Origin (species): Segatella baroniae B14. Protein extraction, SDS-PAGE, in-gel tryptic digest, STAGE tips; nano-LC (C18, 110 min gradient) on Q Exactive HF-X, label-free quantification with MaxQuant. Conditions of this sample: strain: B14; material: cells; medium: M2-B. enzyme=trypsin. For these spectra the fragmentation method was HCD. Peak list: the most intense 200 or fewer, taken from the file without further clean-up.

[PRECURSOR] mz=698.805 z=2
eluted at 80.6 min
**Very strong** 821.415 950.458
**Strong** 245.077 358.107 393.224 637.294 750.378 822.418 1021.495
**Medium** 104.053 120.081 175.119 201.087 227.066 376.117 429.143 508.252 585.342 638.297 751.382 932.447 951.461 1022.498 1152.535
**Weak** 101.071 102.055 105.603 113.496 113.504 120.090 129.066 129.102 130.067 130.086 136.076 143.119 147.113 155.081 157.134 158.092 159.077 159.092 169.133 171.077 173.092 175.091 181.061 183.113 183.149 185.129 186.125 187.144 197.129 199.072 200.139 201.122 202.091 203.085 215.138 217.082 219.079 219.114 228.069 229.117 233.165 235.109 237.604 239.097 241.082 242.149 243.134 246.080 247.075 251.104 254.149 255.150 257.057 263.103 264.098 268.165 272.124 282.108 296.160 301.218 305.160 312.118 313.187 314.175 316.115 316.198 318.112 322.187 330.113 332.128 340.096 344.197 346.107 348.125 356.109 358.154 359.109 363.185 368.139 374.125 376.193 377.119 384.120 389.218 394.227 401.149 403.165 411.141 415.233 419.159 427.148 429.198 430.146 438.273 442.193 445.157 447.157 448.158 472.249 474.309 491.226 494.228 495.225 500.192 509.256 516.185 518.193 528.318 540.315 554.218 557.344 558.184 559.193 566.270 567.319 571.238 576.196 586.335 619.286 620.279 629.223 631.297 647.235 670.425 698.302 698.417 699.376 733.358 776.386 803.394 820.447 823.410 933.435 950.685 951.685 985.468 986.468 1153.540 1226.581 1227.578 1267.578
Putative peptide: EDMAEAIEDAFR [0.99]
Chemical formula: C58H89N15O23S
Monoisotopic mass: 1395.5976 Da
Share of listed intensity explained: 79%
Precursor neutral mass: 1395.595 Da
Peak labels:
- a1, 102.06
- immonium M, 104.05
- immonium F, 120.08
- internal AI-CO, 157.13
- y1-NH3, 158.09
- internal AE-CO, 173.09
- internal MA-CO, 175.09
- y1, 175.12
- internal AI, 185.13
- internal AE, 201.09
- internal AE isotope, 202.09
- internal MA, 203.09
- internal IE-CO, 215.14
- a2, 217.08
- internal DM-CO, 219.08
- internal AF, 219.11
- b2-H2O, 227.07
- b2-H2O isotope, 228.07
- internal IE, 243.13
- b2, 245.08
- b2 isotope, 246.08
- internal DM, 247.08
- internal AEA, 272.12
- y2-NH3, 305.16
- internal EDA, 316.12
- internal DMA, 318.11
- y2, 322.19
- internal MAE, 332.13
- a3, 348.13
- b3-H2O, 358.11
- b3-H2O isotope, 359.11
- b3, 376.12
- b3 isotope, 377.12
- y3, 393.22
- y3 isotope, 394.23
- internal MAEA, 403.17
- a4, 419.16
- b4-H2O, 429.14
- internal AIED, 429.20
- b4-H2O isotope, 430.15
- b4, 447.16
- b4 isotope, 448.16
- y4-NH3, 491.23
- y4, 508.25
- y4 isotope, 509.26
- b5-H2O, 558.18
- b5-H2O isotope, 559.19
- b5, 576.20
- y5-H2O, 619.29
- b6-H2O, 629.22
- y5, 637.29
- y5 isotope, 638.30
- b6, 647.24
- y6-NH3, 733.36
- y6, 750.38
- y6 isotope, 751.38
- y7, 821.42
- y7 isotope, 822.42
- y8-H2O, 932.45
- y8-NH3, 933.44
- y8, 950.46
- y8 isotope, 951.46
- y9, 1021.50
- y9 isotope, 1022.50
- y10, 1152.54
- y10 isotope, 1153.54